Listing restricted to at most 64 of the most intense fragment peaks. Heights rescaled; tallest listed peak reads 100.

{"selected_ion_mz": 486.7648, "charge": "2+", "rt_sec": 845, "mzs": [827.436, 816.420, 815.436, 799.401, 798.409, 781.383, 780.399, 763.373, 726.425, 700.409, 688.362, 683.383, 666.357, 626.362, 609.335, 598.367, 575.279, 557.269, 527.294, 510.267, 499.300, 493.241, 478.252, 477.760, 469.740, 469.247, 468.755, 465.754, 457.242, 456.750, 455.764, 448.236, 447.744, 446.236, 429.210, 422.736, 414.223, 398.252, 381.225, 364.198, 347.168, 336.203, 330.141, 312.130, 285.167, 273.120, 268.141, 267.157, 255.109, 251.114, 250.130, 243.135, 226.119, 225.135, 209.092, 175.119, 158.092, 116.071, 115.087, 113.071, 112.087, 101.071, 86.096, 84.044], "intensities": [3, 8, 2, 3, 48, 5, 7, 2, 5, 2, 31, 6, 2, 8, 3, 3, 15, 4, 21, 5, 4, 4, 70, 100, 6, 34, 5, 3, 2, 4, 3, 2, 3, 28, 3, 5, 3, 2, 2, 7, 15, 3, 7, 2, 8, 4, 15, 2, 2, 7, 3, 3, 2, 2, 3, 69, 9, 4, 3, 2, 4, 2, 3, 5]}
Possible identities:
#1 QRLEVGDR, probability 99%
Modifications: none | Theoretical neutral mass: 971.5148 Da | Mass error: +0.2 ppm | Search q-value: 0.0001
Peaks accounted for: {"84.044": "Imm-E-H2O", "86.096": "Imm-L/I", "101.071": "a1+", "112.087": "Imm-R-NH3", "158.092": "y1-NH3+", "175.119": "y1+", "243.135": "int. LE", "267.157": "b2-H2O+", "268.141": "b2-NH3+", "273.120": "y2-NH3+", "285.167": "b2+", "330.141": "y3-NH3+", "347.168": "y3+", "381.225": "b3-NH3+", "398.252": "b3+", "414.223": "y7-NH3++", "422.736": "y7++", "429.210": "y4-NH3+", "446.236": "y4+", "477.760": "precursor-H2O++", "478.252": "precursor-NH3++", "499.300": "a4+", "510.267": "b4-NH3+", "527.294": "b4+", "557.269": "y5-H2O+", "575.279": "y5+", "598.367": "a5+", "609.335": "b5-NH3+", "626.362": "b5+", "666.357": "b6-NH3+", "683.383": "b6+", "688.362": "y6+", "780.399": "b7-H2O+", "781.383": "b7-NH3+", "798.409": "b7+", "827.436": "y7-NH3+"}

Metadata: The origin of the sample is Lathyrus oleraceus. Recorded for this sample: material: chloroplast membrane fraction; extract: sucrose gradient membrane fraction, in-gel tryptic digest. Peptides were generated by digestion with trypsin. Analysis was carried out on Orbitrap Eclipse.